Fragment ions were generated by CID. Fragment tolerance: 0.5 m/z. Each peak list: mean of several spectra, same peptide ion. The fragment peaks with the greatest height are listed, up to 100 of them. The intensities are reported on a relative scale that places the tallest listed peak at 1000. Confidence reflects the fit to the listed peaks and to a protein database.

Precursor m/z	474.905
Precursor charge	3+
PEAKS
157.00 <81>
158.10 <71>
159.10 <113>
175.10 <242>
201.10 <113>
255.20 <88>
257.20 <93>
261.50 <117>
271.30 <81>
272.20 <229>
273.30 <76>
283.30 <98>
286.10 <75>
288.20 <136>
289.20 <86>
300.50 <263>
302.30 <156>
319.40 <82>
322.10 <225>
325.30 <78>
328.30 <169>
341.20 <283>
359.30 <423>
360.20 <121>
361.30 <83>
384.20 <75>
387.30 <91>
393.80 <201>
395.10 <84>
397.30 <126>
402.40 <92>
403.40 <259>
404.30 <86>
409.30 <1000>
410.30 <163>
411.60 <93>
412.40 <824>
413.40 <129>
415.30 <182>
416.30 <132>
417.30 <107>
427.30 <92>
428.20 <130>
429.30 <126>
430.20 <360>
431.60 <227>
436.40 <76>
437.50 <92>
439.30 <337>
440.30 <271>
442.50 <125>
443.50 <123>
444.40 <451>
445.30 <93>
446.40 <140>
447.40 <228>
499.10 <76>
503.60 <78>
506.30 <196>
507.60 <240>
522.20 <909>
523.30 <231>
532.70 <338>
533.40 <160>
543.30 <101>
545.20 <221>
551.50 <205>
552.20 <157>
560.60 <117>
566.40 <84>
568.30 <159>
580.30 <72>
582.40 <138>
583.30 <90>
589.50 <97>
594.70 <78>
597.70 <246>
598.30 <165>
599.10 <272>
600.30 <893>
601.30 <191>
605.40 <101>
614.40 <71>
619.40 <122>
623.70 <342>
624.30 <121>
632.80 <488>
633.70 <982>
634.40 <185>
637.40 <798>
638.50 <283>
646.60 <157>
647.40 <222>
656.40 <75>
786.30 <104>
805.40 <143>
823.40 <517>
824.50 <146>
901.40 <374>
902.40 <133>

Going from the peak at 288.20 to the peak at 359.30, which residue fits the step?
The residue matching the gap of 71.10 is alanine (A), residue mass 71.04.

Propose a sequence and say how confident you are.
SAEALQWDLSFR, 99%

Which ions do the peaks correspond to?
175.10 is y1, 322.10 is y2, 409.30 is y3, 522.20 is y4, 637.40 is y5, 823.40 is y6, 412.40 is y6(2+), 532.70 is y8(2+), 568.30 is y9(2+), 632.80 is y10(2+), 288.20 is b3, 359.30 is b4, 600.30 is b6, 786.30 is b7, 393.80 is b7(2+), 901.40 is b8, 551.50 is b10(2+), 360.20 is b4 M+1, 410.30 is y3 M+1, 523.30 is y4 M+1, 601.30 is b6 M+1, 638.50 is y5 M+1, 824.50 is y6 M+1, 902.40 is b8 M+1

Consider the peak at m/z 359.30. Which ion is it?
m/z 359.30 is labelled b4, which refers to the first 4 residues (SAEA), charge 1+.